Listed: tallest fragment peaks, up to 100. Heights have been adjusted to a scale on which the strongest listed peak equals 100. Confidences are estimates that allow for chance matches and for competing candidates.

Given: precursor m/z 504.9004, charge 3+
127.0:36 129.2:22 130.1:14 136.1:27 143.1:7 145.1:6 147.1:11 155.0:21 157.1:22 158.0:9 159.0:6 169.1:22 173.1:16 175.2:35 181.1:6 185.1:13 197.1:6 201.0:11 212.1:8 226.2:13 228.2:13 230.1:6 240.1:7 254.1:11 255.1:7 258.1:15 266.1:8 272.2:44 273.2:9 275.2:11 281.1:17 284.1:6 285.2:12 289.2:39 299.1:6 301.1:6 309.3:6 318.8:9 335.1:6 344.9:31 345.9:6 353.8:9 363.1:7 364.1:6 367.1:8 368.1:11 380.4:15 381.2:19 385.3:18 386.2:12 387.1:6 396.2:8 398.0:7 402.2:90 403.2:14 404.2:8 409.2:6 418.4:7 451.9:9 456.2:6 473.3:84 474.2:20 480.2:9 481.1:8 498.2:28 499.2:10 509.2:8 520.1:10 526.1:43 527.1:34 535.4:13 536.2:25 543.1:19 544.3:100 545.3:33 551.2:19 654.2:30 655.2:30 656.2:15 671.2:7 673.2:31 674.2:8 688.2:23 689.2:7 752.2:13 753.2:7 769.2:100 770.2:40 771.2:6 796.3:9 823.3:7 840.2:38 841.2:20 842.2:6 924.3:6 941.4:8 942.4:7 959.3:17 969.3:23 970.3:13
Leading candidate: [Ammonia-loss]-QNYHQDAEAAINR (confidence 0.99)
Mods: ammonia loss on the N-terminus
Explained intensity: 48%
Backbone bonds with an ion: 10 of 12
Protein's organism: Mus musculus
Residues whose order the peaks leave open: Q1-N2, Y3-H4
Assigned peaks: 175.2 y1; 289.2 y2; 145.1 y2++; 402.2 y3; 473.3 y4; 544.3 y5; 673.2 y6; 226.2 b2; 526.1 b4; 654.2 b5; 769.2 b6; 840.2 b7; 969.3 b8; 157.1 y1-H2O; 456.2 y4-NH3; 509.2 b4-NH3; 385.3 b6++ or y3-NH3; 136.1 imm. Y; 403.2 y3 isotope; 474.2 y4 isotope; 545.3 y5 isotope; 674.2 y6 isotope; 770.2 b6 isotope; 841.2 b7 isotope; 970.3 b8 isotope

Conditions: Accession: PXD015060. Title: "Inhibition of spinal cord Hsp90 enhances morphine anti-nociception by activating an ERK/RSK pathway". The specimen is from Mus musculus. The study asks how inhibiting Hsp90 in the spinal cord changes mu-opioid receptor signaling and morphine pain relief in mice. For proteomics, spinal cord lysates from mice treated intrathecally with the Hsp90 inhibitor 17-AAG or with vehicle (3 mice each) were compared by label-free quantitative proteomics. Conditions of this sample: material: spinal cord lysate; extract: SDS-PAGE gel slice, in-gel trypsin digest. Spectrometer: Orbitrap Fusion Lumos. Fragment tolerance: 0.5 m/z.